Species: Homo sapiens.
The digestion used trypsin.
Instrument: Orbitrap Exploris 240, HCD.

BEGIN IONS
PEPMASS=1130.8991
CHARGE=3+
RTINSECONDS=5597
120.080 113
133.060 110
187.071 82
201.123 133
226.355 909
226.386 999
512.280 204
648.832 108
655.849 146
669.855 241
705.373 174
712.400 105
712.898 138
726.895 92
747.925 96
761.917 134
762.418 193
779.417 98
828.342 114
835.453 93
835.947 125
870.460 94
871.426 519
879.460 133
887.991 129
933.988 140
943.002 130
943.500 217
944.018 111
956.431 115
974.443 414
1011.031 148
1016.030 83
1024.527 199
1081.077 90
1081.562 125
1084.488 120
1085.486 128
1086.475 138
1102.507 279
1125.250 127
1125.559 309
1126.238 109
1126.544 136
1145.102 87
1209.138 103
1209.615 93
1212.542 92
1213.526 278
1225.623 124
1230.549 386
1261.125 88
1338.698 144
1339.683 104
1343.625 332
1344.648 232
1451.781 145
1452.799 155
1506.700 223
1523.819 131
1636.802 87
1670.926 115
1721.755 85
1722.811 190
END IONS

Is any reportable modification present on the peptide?
No, none.

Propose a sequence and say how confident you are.
DLGEEHFKGLVLIAFSQYLQQCPFDEHVK (99%)

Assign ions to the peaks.
mz,ion
120.080,Imm-F
187.071,internal-GE
201.123,a2
512.280,y4
669.855,b12++
761.917,b14++
762.418,b14++ iso1
828.342,b7
835.453,b15++
870.460,b16-NH3++
871.426,y7
933.988,b17-H2O++
943.002,b17++
943.500,b17++ iso1
956.431,b8
974.443,y8
1016.030,b18-NH3++
1024.527,b18++
1081.077,b19++
1084.488,y9-H2O
1085.486,y9-NH3
1102.507,y9
1126.544,b10
1145.102,b20++
1209.138,b21++
1209.615,y21-NH3++
1212.542,y10-H2O
1213.526,y10-NH3
1225.623,b11
1230.549,y10
1338.698,b12
1343.625,y11
1451.781,b13
1506.700,y12

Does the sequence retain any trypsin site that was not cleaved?
1 left uncut: after K8.